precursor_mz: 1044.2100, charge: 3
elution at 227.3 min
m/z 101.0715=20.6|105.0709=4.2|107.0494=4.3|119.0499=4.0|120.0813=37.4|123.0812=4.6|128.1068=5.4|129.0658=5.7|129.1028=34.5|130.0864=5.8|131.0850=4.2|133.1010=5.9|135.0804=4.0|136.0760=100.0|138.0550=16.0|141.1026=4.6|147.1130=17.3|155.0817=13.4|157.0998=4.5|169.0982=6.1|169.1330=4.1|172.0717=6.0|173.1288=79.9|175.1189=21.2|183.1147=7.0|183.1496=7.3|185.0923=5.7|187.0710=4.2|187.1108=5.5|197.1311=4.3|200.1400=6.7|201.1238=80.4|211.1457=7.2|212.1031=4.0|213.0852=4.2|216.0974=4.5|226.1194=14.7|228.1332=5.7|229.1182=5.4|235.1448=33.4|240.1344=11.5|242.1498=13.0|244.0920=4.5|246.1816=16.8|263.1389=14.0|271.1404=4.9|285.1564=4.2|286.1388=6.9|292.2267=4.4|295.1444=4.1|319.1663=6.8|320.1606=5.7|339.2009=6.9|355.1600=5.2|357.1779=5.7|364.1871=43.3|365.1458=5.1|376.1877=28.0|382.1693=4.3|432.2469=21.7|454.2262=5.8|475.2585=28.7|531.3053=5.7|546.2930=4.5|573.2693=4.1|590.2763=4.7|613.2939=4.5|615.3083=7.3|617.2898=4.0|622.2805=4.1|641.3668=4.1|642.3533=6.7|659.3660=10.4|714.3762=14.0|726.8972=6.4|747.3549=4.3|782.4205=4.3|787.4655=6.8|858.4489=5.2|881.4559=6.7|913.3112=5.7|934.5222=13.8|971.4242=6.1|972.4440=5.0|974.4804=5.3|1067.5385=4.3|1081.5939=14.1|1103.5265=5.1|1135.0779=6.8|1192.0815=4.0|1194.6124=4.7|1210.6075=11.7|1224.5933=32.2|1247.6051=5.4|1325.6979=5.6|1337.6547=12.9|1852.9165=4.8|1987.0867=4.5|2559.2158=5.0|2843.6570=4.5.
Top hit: TVYVGNLNSQTTTADQLLEFFKQVGEVK with an M+1 precursor - highly likely, 90%
Theoretical neutral mass: 3128.6030 Da
Protein match: Splicing regulatory glutamine/lysine-rich protein 1 (SREK1, Q8WXA9)
Location: 67-94
Species: Homo sapiens
Measured neutral mass: 3129.608 Da (M+1 peak)
Stretches of unproven order: T1-V2, V4-N8, S9-E19, G25-E26
Annotation: imm(Q) = 101.0715; imm(F) = 120.0813; y(1)-18 = 129.1028; y(1)-17 = 130.0864; imm(Y) = 136.0760; y(1) = 147.1130; int(GN) = 172.0717; a(2) = 173.1288; b(2)-18 = 183.1147; int(AD) = 187.0710; int(NL-28) = 200.1400; b(2) = 201.1238; int(SQ) = 216.0974; int(NL) = 228.1332; int(EV) = 229.1182; int(VY-28) = 235.1448; int(QL) = 242.1498; int(DQ) = 244.0920; y(2) = 246.1816; int(VY) = 263.1389; int(VGN) = 271.1404; int(GNL) = 285.1564; int(VGE) = 286.1388; int(FF) = 295.1444; int(YVG) = 320.1606; int(DQL) = 357.1779; b(3) = 364.1871; y(4) = 432.2469; y(5) = 531.3053; b(6)-17 = 617.2898; y(6)-18 = 641.3668; y(6)-17 = 642.3533; y(6) = 659.3660; y(7) = 787.4655; y(8) = 934.5222; y(9) = 1081.5939; y(20)(2+) = 1135.0779; y(24)-17(2+) = 1325.6979

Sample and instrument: The sample originates from Homo sapiens. Recorded for this sample: material: peripheral blood mononuclear cells; treatment: inflammatory stimulation; extract: nuclear proteins; method: Q Exactive LC-MS/MS. Cleaved with trypsin. Fragmentation mode: HCD.